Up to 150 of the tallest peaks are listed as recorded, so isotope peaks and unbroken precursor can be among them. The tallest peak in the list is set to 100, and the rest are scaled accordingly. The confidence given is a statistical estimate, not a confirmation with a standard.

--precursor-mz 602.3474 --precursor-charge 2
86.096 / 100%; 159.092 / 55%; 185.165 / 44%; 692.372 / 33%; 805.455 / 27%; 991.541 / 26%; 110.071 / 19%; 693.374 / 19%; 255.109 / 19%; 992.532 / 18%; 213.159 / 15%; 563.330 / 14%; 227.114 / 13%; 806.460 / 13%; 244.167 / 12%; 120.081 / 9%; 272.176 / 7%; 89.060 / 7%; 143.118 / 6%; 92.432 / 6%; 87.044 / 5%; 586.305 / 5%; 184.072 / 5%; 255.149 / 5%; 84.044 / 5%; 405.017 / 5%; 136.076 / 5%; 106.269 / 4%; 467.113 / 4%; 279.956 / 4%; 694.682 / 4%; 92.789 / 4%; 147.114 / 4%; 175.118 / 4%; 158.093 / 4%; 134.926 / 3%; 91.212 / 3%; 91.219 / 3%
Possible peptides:
#1 LVWLEFQIR, probability 99%
Modified residues: none; Molecular formula: C59H90N14O13; Bond coverage: 5 of 8; Neutral mass: 1202.680 Da; Order taken from the database: L1-V2, F6-I8
Peak assignments:
- y1+, 175.118
- y4+, 563.330
- y5+, 692.372
- y6+, 805.455
- y7+, 991.541
- b2+, 213.159
- y1-NH3+, 158.093
- a2+, 185.165
- imm. E-H2O, 84.044
- imm. L/I, 86.096
- imm. F, 120.081
- imm. W, 159.092
- y5+ iso1, 693.374
- y6+ iso1, 806.460
- y7+ iso1, 992.532

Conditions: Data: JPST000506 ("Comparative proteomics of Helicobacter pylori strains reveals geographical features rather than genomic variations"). Conditions of this sample: organism: Helicobacter pylori. Peptides were produced with trypsin as the protease.